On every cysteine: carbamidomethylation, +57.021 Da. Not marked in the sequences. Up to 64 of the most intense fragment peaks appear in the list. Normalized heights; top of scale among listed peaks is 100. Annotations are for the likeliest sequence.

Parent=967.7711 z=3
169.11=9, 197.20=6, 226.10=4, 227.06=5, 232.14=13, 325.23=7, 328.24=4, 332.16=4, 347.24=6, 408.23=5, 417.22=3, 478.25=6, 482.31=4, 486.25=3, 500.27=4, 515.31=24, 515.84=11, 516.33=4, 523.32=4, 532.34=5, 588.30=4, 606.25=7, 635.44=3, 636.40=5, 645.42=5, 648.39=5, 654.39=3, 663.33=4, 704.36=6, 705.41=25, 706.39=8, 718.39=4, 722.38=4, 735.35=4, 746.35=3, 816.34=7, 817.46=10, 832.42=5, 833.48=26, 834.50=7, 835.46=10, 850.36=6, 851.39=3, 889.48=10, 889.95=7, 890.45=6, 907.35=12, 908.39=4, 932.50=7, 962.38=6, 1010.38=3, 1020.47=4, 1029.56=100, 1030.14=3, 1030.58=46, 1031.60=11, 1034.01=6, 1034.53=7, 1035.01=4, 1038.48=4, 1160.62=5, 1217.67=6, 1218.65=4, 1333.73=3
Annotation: y2 = 232.14; y3 = 347.24; y4 = 478.25; y6 = 648.39; y7 = 705.41; y8 = 833.48; y8++ = 417.22; y10 = 1029.56; y10++ = 515.31; y11 = 1160.62; y12 = 1217.67; y19++ = 1034.01; b6 = 663.33; b8 = 835.46; b5-H2O = 532.34; b6-H2O = 645.42; b8-H2O = 817.46; y7 isotope = 706.39; y8 isotope = 834.50; y12 isotope = 1218.65
Top candidate: YSVAEITAPETYDEDGMPVQGGLMDGR
Probability correct: 90%
PTMs: none | Formula: C123H189N31O46S2 | Calculated mass: 2900.2844 Da | Mass error: +2.4 ppm | Intensity explained: 50% | Backbone bonds with an ion: 11 of 26 | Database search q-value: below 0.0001 | Organism: Nitrosopumilus maritimus | Neutral mass: 2900.291 Da

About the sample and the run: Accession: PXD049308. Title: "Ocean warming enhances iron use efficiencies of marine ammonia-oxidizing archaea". Organism(s): Nitrosopumilus maritimus SCM1. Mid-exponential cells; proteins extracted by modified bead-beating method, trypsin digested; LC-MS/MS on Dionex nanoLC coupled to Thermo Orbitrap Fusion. Experimental condition: strain: SCM1; material: whole cells; medium: trace metal clean medium with 1 mM ammonia. The digestion used trypsin. Instrument of acquisition: Orbitrap Fusion. Fragments were measured at unit resolution, so match them within 0.5 m/z.